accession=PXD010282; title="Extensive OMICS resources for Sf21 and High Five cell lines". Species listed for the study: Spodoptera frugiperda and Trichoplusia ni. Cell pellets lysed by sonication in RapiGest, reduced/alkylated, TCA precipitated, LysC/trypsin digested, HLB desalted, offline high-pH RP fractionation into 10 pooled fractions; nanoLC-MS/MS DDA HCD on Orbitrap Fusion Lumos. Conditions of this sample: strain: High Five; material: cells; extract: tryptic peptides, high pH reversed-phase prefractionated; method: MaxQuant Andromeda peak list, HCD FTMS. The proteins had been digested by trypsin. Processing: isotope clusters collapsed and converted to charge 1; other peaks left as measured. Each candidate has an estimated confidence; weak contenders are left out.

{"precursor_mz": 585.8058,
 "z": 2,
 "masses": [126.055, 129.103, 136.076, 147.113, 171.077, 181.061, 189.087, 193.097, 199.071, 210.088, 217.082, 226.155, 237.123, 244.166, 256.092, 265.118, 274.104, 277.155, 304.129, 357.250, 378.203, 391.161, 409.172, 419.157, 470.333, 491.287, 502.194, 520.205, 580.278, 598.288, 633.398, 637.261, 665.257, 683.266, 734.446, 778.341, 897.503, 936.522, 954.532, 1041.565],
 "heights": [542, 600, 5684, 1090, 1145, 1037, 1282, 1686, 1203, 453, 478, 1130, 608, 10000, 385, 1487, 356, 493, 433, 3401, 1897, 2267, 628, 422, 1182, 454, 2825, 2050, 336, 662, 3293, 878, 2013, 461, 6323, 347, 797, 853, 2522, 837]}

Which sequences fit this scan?
ESGYTYILPK
Confidence: very strong
Other contenders: none in contention

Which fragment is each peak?
147.113 y1; 244.166 y2; 357.250 y3; 470.333 y4; 633.398 y5; 734.446 y6; 897.503 y7; 954.532 y8; 1041.565 y9; 217.082 b2; 274.104 b3; 129.103 y1-H2O; 226.155 y2-H2O; 936.522 y8-H2O; 199.071 b2-H2O; 256.092 b3-H2O; 419.157 b4-H2O; 520.205 b5-H2O; 683.266 b6-H2O; 189.087 a2; 237.123 internal-YT-CO; 265.118 internal-YT; 277.155 internal-YI; 378.203 internal-TYI; 409.172 internal-SGYT; 491.287 internal-TYIL; 136.076 imm. Y

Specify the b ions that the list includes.
b2 and b3.

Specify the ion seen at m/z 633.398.
For m/z 633.398, the assignment is y5: the last 5 residues (YILPK), charge 1+.

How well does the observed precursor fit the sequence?
By calculation the m/z is 585.8057, which means an error of +0.2 ppm.